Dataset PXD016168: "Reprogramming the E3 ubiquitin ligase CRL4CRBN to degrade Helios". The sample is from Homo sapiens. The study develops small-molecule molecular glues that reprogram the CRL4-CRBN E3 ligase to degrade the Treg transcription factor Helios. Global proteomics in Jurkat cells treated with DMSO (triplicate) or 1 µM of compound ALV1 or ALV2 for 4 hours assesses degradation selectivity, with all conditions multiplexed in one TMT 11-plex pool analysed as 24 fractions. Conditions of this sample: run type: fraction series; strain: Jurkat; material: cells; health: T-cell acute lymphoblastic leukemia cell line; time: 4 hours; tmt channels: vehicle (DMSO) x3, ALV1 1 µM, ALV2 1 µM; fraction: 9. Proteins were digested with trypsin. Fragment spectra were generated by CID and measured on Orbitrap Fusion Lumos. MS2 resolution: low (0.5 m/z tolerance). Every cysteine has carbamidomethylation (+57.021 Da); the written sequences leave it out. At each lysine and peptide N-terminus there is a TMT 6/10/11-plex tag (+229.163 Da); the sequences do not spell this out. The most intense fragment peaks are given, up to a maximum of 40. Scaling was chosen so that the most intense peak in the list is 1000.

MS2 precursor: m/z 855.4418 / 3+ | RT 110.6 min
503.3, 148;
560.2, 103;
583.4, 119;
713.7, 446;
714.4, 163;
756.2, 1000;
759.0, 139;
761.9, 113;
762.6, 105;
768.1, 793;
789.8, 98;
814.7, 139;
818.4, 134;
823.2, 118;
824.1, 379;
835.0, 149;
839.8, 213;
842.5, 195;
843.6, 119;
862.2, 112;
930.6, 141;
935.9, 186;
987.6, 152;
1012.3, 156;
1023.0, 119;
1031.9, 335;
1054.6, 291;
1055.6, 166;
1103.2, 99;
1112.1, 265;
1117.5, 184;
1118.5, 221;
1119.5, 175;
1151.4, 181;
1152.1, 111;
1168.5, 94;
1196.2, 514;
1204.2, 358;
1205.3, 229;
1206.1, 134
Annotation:
756.2 y(11)(2+)
1031.9 y(16)(2+)
503.3 b(2)
842.5 b(5)
1054.6 b(7)
814.7 b(10)(2+)
862.2 y(13)(2+) or b(11)-H2O(2+)
843.6 b(5) iso1
1055.6 b(7) iso1
Leading candidate: LCPIEPDKSELENSGFDR
Certainty: 0.90
Other possibilities: none close
Modifications: only the fixed ones
Theoretical neutral mass: 2563.2994 Da
Mass error: +1.6 ppm
Intensity explained: 28%
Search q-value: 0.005
Protein match: Ubiquitin carboxyl-terminal hydrolase 37 (USP37, Q86T82)
Residues: 685-702
Species: Homo sapiens
Observed mass: 2563.304 Da